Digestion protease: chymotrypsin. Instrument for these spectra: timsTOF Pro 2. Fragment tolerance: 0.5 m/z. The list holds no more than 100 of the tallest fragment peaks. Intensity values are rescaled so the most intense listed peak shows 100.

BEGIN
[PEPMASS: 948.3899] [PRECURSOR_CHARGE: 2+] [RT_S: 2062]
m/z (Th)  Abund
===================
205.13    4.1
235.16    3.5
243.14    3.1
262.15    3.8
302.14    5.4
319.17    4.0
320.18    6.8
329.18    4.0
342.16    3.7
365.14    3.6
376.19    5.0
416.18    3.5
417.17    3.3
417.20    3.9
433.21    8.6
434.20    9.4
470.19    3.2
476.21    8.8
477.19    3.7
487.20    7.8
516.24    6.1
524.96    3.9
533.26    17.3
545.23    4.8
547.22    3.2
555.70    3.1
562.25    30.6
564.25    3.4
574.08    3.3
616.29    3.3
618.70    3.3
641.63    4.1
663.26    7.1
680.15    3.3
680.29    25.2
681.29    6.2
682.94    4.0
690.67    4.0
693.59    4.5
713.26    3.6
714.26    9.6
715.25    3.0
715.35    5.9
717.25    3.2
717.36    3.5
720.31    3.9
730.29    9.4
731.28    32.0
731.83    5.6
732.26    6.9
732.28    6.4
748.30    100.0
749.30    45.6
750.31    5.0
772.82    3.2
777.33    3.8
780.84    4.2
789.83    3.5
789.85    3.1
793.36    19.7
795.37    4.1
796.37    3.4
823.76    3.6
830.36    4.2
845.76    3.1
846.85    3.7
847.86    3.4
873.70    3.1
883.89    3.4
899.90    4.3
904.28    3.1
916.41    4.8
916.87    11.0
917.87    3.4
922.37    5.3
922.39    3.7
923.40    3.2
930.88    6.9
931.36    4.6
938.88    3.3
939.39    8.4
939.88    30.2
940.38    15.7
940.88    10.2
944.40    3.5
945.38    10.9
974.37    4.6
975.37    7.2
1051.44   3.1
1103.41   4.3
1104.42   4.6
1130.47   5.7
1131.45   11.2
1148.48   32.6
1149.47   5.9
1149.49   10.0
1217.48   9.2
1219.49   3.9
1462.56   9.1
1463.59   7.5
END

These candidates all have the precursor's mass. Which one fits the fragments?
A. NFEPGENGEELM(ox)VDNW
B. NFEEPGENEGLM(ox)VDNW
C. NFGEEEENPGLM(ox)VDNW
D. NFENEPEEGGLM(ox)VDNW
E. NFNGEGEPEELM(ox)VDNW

E fits best.

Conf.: 0.99
Explained peaks:
ion	m/z
y1	205.13
y2	319.17
y3	434.20
y4	533.26
y5	680.29
y6	793.36
y7	922.37
y8	1051.44
y9	1148.48
b2	262.15
b3	376.19
b4	433.21
b5	562.25
b7	748.30
b9	974.37
b10	1103.41
b13	1462.56
y2-NH3	302.14
y3-NH3	417.20
y4-NH3	516.24
y5-NH3	663.26
y9-H2O	1130.47
y9-NH3	1131.45
b5-NH3	545.23
b7-H2O	730.29
b7-NH3	731.28
a7	720.31
precursor-H2O 2+	939.88
precursor-NH3 2+	940.38
y5 iso1	681.29
b7 iso1	749.30
y9 iso1	1149.47